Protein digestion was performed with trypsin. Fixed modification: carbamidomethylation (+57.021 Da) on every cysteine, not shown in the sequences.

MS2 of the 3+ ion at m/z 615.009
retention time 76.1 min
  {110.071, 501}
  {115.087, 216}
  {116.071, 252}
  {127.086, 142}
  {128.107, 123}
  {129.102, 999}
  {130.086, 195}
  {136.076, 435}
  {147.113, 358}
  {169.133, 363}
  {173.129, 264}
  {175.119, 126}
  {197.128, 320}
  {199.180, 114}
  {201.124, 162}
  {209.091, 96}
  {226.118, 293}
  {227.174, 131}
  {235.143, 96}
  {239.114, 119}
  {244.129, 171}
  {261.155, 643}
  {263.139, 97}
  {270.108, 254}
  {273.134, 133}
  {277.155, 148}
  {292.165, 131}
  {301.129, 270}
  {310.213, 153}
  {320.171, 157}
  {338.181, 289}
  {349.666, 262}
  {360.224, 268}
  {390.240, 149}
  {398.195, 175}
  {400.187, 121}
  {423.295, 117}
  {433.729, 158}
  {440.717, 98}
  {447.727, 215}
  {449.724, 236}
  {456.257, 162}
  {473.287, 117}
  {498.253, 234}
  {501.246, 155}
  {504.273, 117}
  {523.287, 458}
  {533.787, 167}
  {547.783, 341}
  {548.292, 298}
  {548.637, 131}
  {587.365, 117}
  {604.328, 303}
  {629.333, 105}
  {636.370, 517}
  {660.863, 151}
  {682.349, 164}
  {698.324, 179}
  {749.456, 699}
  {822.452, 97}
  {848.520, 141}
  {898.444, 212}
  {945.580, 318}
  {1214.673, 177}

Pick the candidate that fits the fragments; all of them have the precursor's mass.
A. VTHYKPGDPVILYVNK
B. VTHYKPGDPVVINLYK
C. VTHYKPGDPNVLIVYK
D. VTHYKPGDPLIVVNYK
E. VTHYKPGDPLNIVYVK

Choose A, VTHYKPGDPVILYVNK. b and y ions matched to peaks: 20 for A, 14 for B, 12 for C, 14 for D and 12 for E.

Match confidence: confident
Fragment assignments: y1 at 147.113, y2 at 261.155, y3 at 360.224, y4 at 523.287, y5 at 636.370, y6 at 749.456, y7 at 848.520, y8 at 945.580, y8^2 at 473.287, y11 at 1214.673, b2 at 201.124, b3 at 338.181, b4 at 501.246, b5 at 629.333, b8 at 898.444, b8^2 at 449.724, b9^2 at 498.253, b10^2 at 547.783, b11^2 at 604.328, b12^2 at 660.863, y1-H2O at 129.102, y1-NH3 at 130.086, y2-NH3 at 244.129, b3-H2O at 320.171, b8-H2O^2 at 440.717, a2 at 173.129, int(PV-CO) at 169.133, int(PV) at 197.128, int(IL-CO) at 199.180, int(IL) at 227.174, int(YV-CO) at 235.143, int(TH) at 239.114, int(YV) at 263.139, int(PGD) at 270.108, int(HY-CO) at 273.134, int(LY) at 277.155, int(YK) at 292.165, int(HY) at 301.129, int(PVI) at 310.213, int(ILY) at 390.240, int(PVIL) at 423.295, H immonium at 110.071, Y immonium at 136.076